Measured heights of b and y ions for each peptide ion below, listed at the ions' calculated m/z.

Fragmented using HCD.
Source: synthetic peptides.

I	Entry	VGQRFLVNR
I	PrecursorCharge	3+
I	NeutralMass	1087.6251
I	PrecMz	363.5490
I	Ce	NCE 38
| M/Z | Height | annotation |
| ----- | ----- | ----- |
| 157.097 | 60 | b2 |
| 175.119 | 919 | y1 |
| 221.132 | 40 | b4++ |
| 289.162 | 350 | y2 |
| 388.230 | 549 | y3 |
| 402.746 | 80 | y6++ |
| 441.257 | 60 | b4 |
| 457.764 | 30 | b8++ |
| 466.775 | 100 | y7++ |
| 495.286 | 999 | y8++ |
| 501.314 | 529 | y4 |
| 648.383 | 839 | y5 |
| 701.409 | 190 | b6 |

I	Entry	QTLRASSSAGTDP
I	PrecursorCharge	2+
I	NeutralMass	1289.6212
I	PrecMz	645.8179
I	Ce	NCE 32
| M/Z | Height | annotation |
| ----- | ----- | ----- |
| 116.071 | 999 | y1 |
| 230.114 | 60 | b2 |
| 231.098 | 579 | y2 |
| 372.704 | 20 | b7++ |
| 389.167 | 20 | y4 |
| 416.220 | 50 | b8++ |
| 451.738 | 30 | b9++ |
| 460.204 | 10 | y5 |
| 480.249 | 50 | b10++ |
| 499.299 | 40 | b4 |
| 657.368 | 60 | b6 |
| 744.400 | 80 | b7 |
| 831.432 | 170 | b8 |
| 902.469 | 270 | b9 |
| 948.438 | 10 | y10 |
| 959.490 | 190 | b10 |
| 1060.538 | 280 | b11 |
| 1061.522 | 130 | y11 |
| 1175.565 | 809 | b12 |

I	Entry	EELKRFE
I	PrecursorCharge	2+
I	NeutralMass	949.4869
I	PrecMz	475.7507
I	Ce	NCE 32
| M/Z | Height | annotation |
| ----- | ----- | ----- |
| 148.060 | 100 | y1 |
| 259.092 | 290 | b2 |
| 290.166 | 60 | y4++ |
| 295.129 | 100 | y2 |
| 328.690 | 50 | b5++ |
| 346.708 | 450 | y5++ |
| 402.224 | 799 | b6++ |
| 411.229 | 100 | y6++ |
| 451.230 | 609 | y3 |
| 579.325 | 949 | y4 |
| 692.409 | 999 | y5 |
| 821.452 | 150 | y6 |

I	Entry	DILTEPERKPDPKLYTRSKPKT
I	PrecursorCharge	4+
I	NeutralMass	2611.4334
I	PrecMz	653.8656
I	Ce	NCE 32
| M/Z | Height | annotation |
| ----- | ----- | ----- |
| 120.066 | 30 | y1 |
| 229.118 | 599 | b2 |
| 248.160 | 20 | y2 |
| 342.202 | 90 | b3 |
| 345.213 | 130 | y3 |
| 440.266 | 130 | y11+++ |
| 443.250 | 40 | b4 |
| 477.748 | 20 | b8++ |
| 547.322 | 40 | y9++ |
| 590.322 | 20 | b10++ |
| 605.691 | 20 | y15+++ |
| 611.369 | 40 | y10++ |
| 647.836 | 60 | b11++ |
| 659.896 | 999 | y11++ |
| 681.057 | 230 | y17+++ |
| 724.071 | 110 | y18+++ |
| 757.753 | 350 | y19+++ |
| 765.936 | 20 | y13++ |
| 795.448 | 380 | y20+++ |
| 817.489 | 20 | y7 |
| 954.489 | 70 | b8 |
| 980.552 | 40 | y8 |
| 1021.081 | 60 | y17++ |
| 1093.636 | 40 | y9 |

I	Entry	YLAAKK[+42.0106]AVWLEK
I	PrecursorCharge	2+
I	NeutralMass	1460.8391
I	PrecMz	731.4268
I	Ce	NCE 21
| M/Z | Height | annotation |
| ----- | ----- | ----- |
| 147.113 | 190 | y1 |
| 276.155 | 110 | y2 |
| 277.155 | 310 | b2 |
| 348.192 | 340 | b3 |
| 389.239 | 140 | y3 |
| 419.229 | 150 | b4 |
| 557.835 | 390 | y9++ |
| 575.319 | 350 | y4 |
| 593.353 | 999 | y10++ |
| 593.853 | 150 | b10++ |
| 649.895 | 280 | y11++ |
| 658.374 | 130 | b11++ |
| 674.387 | 120 | y5 |
| 745.424 | 160 | y6 |
| 788.466 | 100 | b7 |
| 887.535 | 529 | b8 |
| 915.530 | 480 | y7 |
| 1043.625 | 160 | y8 |
| 1073.614 | 100 | b9 |
| 1114.662 | 140 | y9 |
| 1185.699 | 320 | y10 |
| 1186.698 | 180 | b10 |
| 1315.741 | 340 | b11 |

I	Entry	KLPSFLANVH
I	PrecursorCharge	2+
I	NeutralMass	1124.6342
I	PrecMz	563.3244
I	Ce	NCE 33
| M/Z | Height | annotation |
| ----- | ----- | ----- |
| 156.077 | 975 | y1 |
| 242.186 | 341 | b2 |
| 255.145 | 146 | y2 |
| 369.188 | 219 | y3 |
| 440.225 | 341 | y4 |
| 442.735 | 999 | y8++ |
| 499.277 | 73 | y9++ |
| 553.309 | 195 | y5 |
| 700.378 | 219 | y6 |
| 787.410 | 268 | y7 |
| 884.462 | 634 | y8 |
| 970.572 | 24 | b9 |
| 997.547 | 49 | y9 |

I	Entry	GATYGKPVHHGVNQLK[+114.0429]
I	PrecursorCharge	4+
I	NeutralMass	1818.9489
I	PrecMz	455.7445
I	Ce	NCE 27
| M/Z | Height | annotation |
| ----- | ----- | ----- |
| 129.066 | 200 | b2 |
| 187.624 | 10 | y2++ |
| 230.114 | 150 | b3 |
| 251.653 | 20 | y3++ |
| 261.156 | 999 | y1 |
| 374.240 | 310 | y2 |
| 440.227 | 140 | b13+++ |
| 456.240 | 110 | b9++ |
| 457.593 | 30 | y11+++ |
| 476.600 | 20 | y12+++ |
| 482.913 | 40 | b14+++ |
| 520.607 | 30 | b15+++ |
| 524.770 | 50 | b10++ |
| 530.955 | 30 | y13+++ |
| 553.281 | 120 | b11++ |
| 564.637 | 60 | y14+++ |
| 578.293 | 40 | b6 |
| 588.316 | 50 | y15+++ |
| 602.815 | 170 | b12++ |
| 621.839 | 50 | y10++ |
| 659.836 | 789 | b13++ |
| 685.886 | 90 | y11++ |
| 714.397 | 50 | y12++ |
| 723.865 | 719 | b14++ |
| 911.473 | 60 | b9 |

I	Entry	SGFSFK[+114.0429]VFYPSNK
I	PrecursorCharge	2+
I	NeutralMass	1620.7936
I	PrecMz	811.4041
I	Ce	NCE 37
| M/Z | Height | annotation |
| ----- | ----- | ----- |
| 145.061 | 20 | b2 |
| 147.113 | 60 | y1 |
| 261.156 | 190 | y2 |
| 292.129 | 120 | b3 |
| 348.188 | 140 | y3 |
| 379.161 | 70 | b4 |
| 445.241 | 999 | y4 |
| 526.230 | 20 | b5 |
| 548.793 | 10 | y8++ |
| 608.304 | 260 | y5 |
| 738.351 | 20 | b12++ |
| 739.377 | 10 | y11++ |
| 755.372 | 190 | y6 |
| 768.367 | 40 | b6 |
| 854.441 | 170 | y7 |
| 867.436 | 20 | b7 |
| 1096.579 | 70 | y8 |
| 1243.647 | 30 | y9 |
| 1330.679 | 20 | y10 |

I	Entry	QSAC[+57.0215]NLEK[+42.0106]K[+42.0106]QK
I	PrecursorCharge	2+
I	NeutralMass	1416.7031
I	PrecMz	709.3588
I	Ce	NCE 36
| M/Z | Height | annotation |
| ----- | ----- | ----- |
| 147.113 | 280 | y1 |
| 216.098 | 290 | b2 |
| 275.171 | 310 | y2 |
| 287.135 | 509 | b3 |
| 445.277 | 999 | y3 |
| 615.382 | 919 | y4 |
| 645.330 | 130 | y10++ |
| 744.425 | 769 | y5 |
| 803.335 | 50 | b7 |
| 857.509 | 549 | y6 |
| 971.552 | 529 | y7 |
| 1131.583 | 310 | y8 |
| 1202.620 | 200 | y9 |
| 1289.652 | 70 | y10 |

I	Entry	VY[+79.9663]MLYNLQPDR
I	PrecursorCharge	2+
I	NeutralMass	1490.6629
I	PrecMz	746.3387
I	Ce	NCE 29
| M/Z | Height | annotation |
| ----- | ----- | ----- |
| 175.119 | 130 | y1 |
| 290.146 | 10 | y2 |
| 343.105 | 779 | b2 |
| 387.199 | 799 | y3 |
| 474.146 | 839 | b3 |
| 515.257 | 330 | y4 |
| 587.230 | 390 | b4 |
| 628.341 | 220 | y5 |
| 742.384 | 609 | y6 |
| 750.293 | 90 | b5 |
| 864.336 | 90 | b6 |
| 905.448 | 999 | y7 |
| 977.420 | 130 | b7 |
| 1018.532 | 460 | y8 |
| 1105.479 | 30 | b8 |
| 1149.572 | 639 | y9 |
| 1392.602 | 140 | y10 |

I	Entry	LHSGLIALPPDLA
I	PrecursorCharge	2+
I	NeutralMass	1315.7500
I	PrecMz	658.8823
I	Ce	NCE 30
| M/Z | Height | annotation |
| ----- | ----- | ----- |
| 203.139 | 50 | y2 |
| 251.150 | 40 | b2 |
| 338.182 | 10 | b3 |
| 415.219 | 100 | y4 |
| 451.777 | 20 | b9++ |
| 508.288 | 90 | b5 |
| 512.271 | 999 | y5 |
| 557.816 | 40 | b11++ |
| 621.372 | 80 | b6 |
| 625.356 | 20 | y6 |
| 692.409 | 330 | b7 |
| 805.493 | 500 | b8 |
| 902.546 | 20 | b9 |
| 1114.625 | 40 | b11 |

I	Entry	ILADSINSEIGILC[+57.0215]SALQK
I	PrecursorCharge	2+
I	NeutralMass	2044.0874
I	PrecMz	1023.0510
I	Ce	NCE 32
| M/Z | Height | annotation |
| ----- | ----- | ----- |
| 147.113 | 70 | y1 |
| 227.175 | 569 | b2 |
| 275.171 | 160 | y2 |
| 298.213 | 120 | b3 |
| 388.255 | 200 | y3 |
| 413.239 | 190 | b4 |
| 459.293 | 160 | y4 |
| 500.271 | 310 | b5 |
| 546.325 | 270 | y5 |
| 613.356 | 100 | b6 |
| 616.339 | 10 | y11++ |
| 706.355 | 509 | y6 |
| 727.398 | 110 | b7 |
| 814.430 | 60 | b8 |
| 819.439 | 659 | y7 |
| 932.523 | 150 | y8 |
| 943.473 | 80 | b9 |
| 989.545 | 999 | y9 |
| 1056.557 | 30 | b10 |
| 1102.629 | 460 | y10 |
| 1113.579 | 50 | b11 |
| 1226.663 | 30 | b12 |
| 1231.672 | 190 | y11 |
| 1318.703 | 340 | y12 |
| 1432.746 | 559 | y13 |
| 1545.830 | 100 | y14 |
| 1632.863 | 80 | y15 |
| 1747.890 | 50 | y16 |
| 1818.927 | 60 | y17 |

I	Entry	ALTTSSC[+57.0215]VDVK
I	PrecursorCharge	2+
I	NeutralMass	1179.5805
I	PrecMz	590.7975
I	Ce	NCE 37
| M/Z | Height | annotation |
| ----- | ----- | ----- |
| 147.113 | 669 | y1 |
| 185.128 | 989 | b2 |
| 246.181 | 999 | y2 |
| 286.176 | 180 | b3 |
| 361.208 | 500 | y3 |
| 460.277 | 180 | y4 |
| 620.307 | 270 | y5 |
| 707.339 | 639 | y6 |
| 794.371 | 929 | y7 |
| 895.419 | 659 | y8 |
| 996.467 | 749 | y9 |